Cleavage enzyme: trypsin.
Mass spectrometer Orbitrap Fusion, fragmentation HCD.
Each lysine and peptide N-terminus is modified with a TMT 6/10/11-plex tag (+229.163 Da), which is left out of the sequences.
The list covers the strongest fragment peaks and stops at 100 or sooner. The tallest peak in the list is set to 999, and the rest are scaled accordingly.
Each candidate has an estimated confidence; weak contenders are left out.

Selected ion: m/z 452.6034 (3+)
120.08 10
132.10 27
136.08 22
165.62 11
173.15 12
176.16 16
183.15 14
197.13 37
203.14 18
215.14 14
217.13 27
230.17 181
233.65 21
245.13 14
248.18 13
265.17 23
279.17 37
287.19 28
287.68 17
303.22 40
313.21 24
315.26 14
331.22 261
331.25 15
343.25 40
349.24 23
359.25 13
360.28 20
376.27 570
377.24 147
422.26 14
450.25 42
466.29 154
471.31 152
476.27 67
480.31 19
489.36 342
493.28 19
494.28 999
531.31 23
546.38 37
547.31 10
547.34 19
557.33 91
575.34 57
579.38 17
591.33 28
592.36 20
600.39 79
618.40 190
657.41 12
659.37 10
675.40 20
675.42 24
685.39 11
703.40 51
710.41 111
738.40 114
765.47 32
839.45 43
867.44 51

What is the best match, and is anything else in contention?
#1 TYPFEIK - 0.99

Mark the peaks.
Imm-F at 120.08; Imm-Y at 136.08; internal PF-CO at 217.13; intact tag at 230.17; internal PF at 245.13; a1 at 303.22; b1 at 331.22; y1-NH3 at 359.25; y1 at 376.27; a2 at 466.29; b2-H2O at 476.27; y2 at 489.36; b2 at 494.28; b3 at 591.33; y3-H2O at 600.39; y3 at 618.40; a4 at 710.41; b4 at 738.40; y4 at 765.47; a5 at 839.45; b5 at 867.44

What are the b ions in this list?
b1, b2, b3, b4 and b5.

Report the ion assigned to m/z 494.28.
m/z 494.28 is identified as b2, representing the first 2 residues (TY), charge 1+.

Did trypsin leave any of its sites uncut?
Missed cleavages: none.